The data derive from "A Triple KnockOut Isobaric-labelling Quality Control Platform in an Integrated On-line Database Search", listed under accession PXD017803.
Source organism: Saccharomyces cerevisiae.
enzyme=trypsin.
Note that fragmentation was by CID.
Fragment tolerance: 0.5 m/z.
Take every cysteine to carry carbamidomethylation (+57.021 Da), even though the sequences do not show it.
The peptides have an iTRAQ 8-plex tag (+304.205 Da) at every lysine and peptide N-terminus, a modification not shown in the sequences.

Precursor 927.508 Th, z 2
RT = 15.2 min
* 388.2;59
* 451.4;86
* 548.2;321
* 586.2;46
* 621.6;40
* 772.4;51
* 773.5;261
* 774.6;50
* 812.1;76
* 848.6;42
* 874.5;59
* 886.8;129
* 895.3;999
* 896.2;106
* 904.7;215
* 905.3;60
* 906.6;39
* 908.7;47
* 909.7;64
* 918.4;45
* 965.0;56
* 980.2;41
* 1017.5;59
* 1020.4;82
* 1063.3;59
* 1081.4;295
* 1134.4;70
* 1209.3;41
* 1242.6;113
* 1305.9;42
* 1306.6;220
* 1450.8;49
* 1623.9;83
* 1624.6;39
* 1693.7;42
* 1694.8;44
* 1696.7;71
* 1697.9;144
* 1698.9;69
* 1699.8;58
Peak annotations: y1 at 451.4, y2 at 548.2, y5 at 773.5, y6 at 874.5, y10 at 1450.8, b6 at 1081.4, b9 at 1306.6, p-H2O++ at 918.4, y5 13C at 774.6
Putative IDs: {"VM[Oxidation]ENWTPGAPK": 0.95}
Elemental formula: C69[13C]14H132N20[15N]2O23S; Calculated monoisotopic mass: 1852.9967 Da; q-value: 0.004; Observed mass: 1853.001 Da; Order not shown by the fragments: M2-W5, P7-A9